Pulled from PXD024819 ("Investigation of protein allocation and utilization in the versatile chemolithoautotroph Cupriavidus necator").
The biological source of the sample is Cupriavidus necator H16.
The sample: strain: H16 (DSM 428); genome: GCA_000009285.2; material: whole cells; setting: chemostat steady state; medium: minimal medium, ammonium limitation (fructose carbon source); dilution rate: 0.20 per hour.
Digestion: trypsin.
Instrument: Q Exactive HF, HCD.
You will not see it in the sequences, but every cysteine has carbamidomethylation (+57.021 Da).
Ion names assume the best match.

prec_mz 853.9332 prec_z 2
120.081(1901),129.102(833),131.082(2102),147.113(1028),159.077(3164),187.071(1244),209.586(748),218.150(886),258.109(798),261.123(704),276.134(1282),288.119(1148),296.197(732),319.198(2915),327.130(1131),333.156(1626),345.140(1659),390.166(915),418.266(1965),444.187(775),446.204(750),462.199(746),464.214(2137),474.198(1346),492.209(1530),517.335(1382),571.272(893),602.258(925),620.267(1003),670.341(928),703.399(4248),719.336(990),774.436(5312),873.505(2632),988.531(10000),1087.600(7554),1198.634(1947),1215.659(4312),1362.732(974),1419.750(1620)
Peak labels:
  120.081 imm. F
  129.102 y1-H2O
  131.082 a2
  147.113 y1
  159.077 b2
  187.071 internal EG
  218.150 y2
  258.109 internal AEG
  276.134 internal FQ
  288.119 b3
  319.198 y3
  327.130 b4-H2O
  333.156 internal GFQ
  345.140 b4
  418.266 y4
  462.199 internal EGFQ
  464.214 a5
  474.198 b5-H2O
  492.209 b5
  517.335 y5
  602.258 b6-H2O
  620.267 b6
  703.399 y7
  719.336 b7
  774.436 y8
  873.505 y9
  988.531 y10
  1087.600 y11
  1198.634 y12-NH3
  1215.659 y12
  1362.732 y13
  1419.750 y14
Peptide call: SAEGFQVDVAGEVVTAK
ID confidence: almost certain
Close rivals: none in contention
Formula: C74H119N19O27
Monoisotopic mass: 1705.8523 Da
Matched intensity: 92%
Cleavages seen: 14 of 16
Protein's organism: Cupriavidus necator
Neutral mass: 1705.852 Da
Residues the ladder does not order: S1-A2, G11-E12